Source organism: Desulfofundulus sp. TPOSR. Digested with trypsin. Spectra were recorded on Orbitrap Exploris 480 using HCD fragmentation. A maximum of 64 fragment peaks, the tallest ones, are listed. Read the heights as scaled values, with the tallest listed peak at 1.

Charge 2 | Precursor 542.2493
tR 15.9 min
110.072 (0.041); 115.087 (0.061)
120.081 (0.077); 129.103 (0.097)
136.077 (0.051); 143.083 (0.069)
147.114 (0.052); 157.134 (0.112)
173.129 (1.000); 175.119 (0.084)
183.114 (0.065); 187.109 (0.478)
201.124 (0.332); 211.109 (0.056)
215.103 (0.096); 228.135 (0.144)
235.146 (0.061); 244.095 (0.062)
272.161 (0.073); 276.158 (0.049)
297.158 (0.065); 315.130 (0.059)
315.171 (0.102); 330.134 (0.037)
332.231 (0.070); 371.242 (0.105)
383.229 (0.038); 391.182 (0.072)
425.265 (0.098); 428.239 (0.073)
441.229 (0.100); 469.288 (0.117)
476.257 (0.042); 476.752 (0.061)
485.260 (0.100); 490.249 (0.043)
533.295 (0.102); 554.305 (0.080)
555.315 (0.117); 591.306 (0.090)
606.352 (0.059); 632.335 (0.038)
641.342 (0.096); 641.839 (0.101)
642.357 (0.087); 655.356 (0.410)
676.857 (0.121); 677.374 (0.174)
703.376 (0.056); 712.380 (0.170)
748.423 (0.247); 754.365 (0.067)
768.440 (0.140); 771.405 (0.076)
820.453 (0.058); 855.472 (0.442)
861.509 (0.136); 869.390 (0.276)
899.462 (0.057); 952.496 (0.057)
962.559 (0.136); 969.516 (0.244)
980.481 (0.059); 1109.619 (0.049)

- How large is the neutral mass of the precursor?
  Applying (m/z − 1.00728) × 2 yields 1082.484 Da.

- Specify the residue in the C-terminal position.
  Lysine [K].

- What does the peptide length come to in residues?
  9 residues long.

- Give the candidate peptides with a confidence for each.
  DVDYTVDEK
How sure: 0.99

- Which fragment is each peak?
  129.103 is y1-H2O, 136.077 is immonium Y, 147.114 is y1, 187.109 is a2, 215.103 is b2, 276.158 is y2, 330.134 is b3, 391.182 is y3, 490.249 is y4, 591.306 is y5, 754.365 is y6, 869.390 is y7
Another precursor seems to contribute: INSLTEHLR (2+, m/z 541.80): 175.119 is y1, 228.135 is b2, 315.171 is b3, 425.265 is y3, 554.305 is y4, 655.356 is y5, 768.440 is y6, 855.472 is y7, 969.516 is y8